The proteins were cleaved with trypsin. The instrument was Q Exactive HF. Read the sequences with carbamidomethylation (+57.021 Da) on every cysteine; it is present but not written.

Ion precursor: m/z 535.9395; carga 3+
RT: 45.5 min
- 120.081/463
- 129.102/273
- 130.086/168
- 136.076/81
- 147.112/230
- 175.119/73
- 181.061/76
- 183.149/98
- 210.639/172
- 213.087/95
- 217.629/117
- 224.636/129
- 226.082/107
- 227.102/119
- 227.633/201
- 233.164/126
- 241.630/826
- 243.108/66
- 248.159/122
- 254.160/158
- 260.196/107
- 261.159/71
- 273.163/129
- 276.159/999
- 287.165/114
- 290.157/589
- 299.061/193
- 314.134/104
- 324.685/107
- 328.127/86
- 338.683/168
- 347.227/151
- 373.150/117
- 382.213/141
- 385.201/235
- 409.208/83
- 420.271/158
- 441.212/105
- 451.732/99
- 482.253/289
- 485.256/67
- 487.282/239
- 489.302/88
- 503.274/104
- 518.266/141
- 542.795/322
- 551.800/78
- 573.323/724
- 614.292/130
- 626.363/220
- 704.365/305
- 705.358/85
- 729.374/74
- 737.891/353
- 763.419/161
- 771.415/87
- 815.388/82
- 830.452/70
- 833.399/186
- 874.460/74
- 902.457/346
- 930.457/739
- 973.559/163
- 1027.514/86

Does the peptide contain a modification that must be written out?
None.

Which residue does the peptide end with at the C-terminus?
Residue: lysine (K).

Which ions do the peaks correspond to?
147.112: y1 +K | 260.196: y2 +L | 347.227: y3 +S | 573.323: y5 +PE | 287.165: y5^2 | 704.365: y6 +M | 833.399: y7 +E | 930.457: y8 +P | 1027.514: y9 +P | 737.891: y13^2 | 385.201: b3 +MPR | 482.253: b4 +P | 241.630: b4^2 | 290.157: b5^2 +P | 338.683: b6^2 +P | 902.457: b8 +PE | 451.732: b8^2 | 129.102: y1-H2O | 130.086: y1-NH3 | 815.388: y7-H2O | 729.374: y13-NH3^2 | 874.460: a8 | 227.102: internal PE | 254.160: internal PR | 314.134: internal PES

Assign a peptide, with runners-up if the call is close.
1) MPRPPPPEMPESLK | 0.90

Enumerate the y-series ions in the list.
y1, y2, y3, y5, y6, y7, y8, y9 and y13.

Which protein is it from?
Phosphate carrier protein, mitochondrial (A0A7M7GD93), residues 317 to 330.

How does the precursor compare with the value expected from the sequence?
Calc. m/z 535.9424, error -5.5 ppm.

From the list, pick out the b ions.
b3, b4, b5, b6 and b8.